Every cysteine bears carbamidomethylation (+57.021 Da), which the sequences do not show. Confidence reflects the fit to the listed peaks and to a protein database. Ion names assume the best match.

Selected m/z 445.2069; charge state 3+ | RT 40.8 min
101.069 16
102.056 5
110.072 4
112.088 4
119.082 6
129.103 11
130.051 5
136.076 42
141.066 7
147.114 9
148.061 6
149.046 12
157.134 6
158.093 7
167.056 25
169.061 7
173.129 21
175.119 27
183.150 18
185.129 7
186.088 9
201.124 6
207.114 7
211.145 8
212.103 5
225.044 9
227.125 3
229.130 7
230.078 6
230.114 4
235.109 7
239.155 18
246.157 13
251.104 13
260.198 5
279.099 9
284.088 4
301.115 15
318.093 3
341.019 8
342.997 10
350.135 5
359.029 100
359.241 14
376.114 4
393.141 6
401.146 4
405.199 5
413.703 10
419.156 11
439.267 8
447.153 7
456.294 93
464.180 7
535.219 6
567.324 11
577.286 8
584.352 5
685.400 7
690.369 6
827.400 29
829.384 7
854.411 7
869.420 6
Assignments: immonium Y 136.076; b2-H2O 141.066; y1 148.061; y1-H2O 130.051; immonium E 102.056; immonium H 110.072
Proposed peptides:
1. TGHHVACFLYE - low
Measured neutral mass: 1332.599 Da
Further peaks fit a co-eluting peptide: ANDYALTQPIAR [z=3] - y1 175.119; b2 186.088; y2 246.157; b3 301.115; y3 359.241; y4 456.294; b4 464.180; b5 535.219; y5 584.352; y6 685.400

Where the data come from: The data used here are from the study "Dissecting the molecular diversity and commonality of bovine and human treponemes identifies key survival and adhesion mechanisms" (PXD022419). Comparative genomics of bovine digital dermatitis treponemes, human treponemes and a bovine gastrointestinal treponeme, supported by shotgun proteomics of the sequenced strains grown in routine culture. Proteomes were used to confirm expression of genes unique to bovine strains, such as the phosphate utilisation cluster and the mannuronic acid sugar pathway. Cell pellets lysed in SDS/DTT with heating and sonication, FASP digestion with trypsin, desalted; nanoLC on a 50 cm C18 column with a 90 min gradient; Q Exactive data-dependent top-10 HCD. Proteolytic enzyme: trypsin. Measurements were performed with Q Exactive as the instrument.